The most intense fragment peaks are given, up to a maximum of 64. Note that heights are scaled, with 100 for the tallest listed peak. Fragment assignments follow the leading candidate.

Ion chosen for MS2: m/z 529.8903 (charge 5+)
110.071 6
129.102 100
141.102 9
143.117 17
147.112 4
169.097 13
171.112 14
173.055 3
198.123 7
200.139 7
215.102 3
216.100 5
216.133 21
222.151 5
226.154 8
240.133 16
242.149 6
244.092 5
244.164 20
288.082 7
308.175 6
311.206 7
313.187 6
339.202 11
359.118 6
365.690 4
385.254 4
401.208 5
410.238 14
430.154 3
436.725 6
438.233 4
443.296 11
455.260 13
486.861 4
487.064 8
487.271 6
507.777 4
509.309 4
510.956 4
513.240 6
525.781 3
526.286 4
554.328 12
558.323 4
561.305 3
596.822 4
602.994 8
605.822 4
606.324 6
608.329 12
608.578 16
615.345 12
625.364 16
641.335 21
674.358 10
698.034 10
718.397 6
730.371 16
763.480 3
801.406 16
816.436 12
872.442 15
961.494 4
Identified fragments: 129.102 is y1-H2O; 141.102 is internal PA-CO; 143.117 is internal AV-CO; 147.112 is y1; 169.097 is internal PA; 171.112 is internal AV; 173.055 is internal DG; 198.123 is b2-H2O; 200.139 is internal AK; 215.102 is internal VD; 216.133 is b2; 222.151 is y4++; 226.154 is y2-H2O; 240.133 is internal PAA; 242.149 is internal AAV; 244.092 is internal GDA; 244.164 is y2; 288.082 is internal DGD; 308.175 is y6++; 313.187 is b3; 339.202 is internal PAAV; 359.118 is internal DGDA; 365.690 is y7++; 401.208 is y8++; 410.238 is internal PAAVA; 436.725 is y9++; 438.233 is b5-NH3; 443.296 is y4; 455.260 is b5; 486.861 is y26^5; 487.064 is y26^5 M+1; 509.309 is internal PAAVAV; 526.286 is p-H2O^5; 554.328 is b6; 558.323 is y5; 596.822 is b13-H2O++; 602.994 is y19+++; 605.822 is b13++; 606.324 is b13++ M+1; 615.345 is y6; 625.364 is b7; 641.335 is y20+++; 674.358 is y21+++; 698.034 is y22+++; 718.397 is b15++; 730.371 is y7; 801.406 is y8; 872.442 is y9; 961.494 is y20++
Potential peptides:
* SKPAAVAVDGDAKPKPAAVAADGDAKPK - almost certain
Formula: C115H193N33O38 | Calculated mass: 2644.4184 Da | Precursor mass error: -1.2 ppm | Share of listed intensity explained: 85% | Source protein: AMP-activated protein kinase glycogen-binding domain-containing protein (Mp_1g06650, A0AAF6AM98) | Species: Marchantia polymorpha | Order taken from the database: S1-K2, G10-K13, P14-K15, P16-V19, A25-K26

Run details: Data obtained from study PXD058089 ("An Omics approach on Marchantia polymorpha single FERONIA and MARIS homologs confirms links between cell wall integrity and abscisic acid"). Species: Marchantia polymorpha. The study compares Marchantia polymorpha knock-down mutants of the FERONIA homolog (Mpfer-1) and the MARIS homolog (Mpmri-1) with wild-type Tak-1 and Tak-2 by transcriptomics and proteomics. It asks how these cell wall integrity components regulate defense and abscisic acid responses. Experimental condition: run type: fraction series; material: thallus with rhizoids; pooled conditions: Tak-1, Tak-2, Mpfer-1, Mpmri-1; extract: strong cation exchange fractionation; fraction: SCX fraction 8. The peptides result from digestion with trypsin. Data were collected with HCD fragmentation on Q Exactive Plus.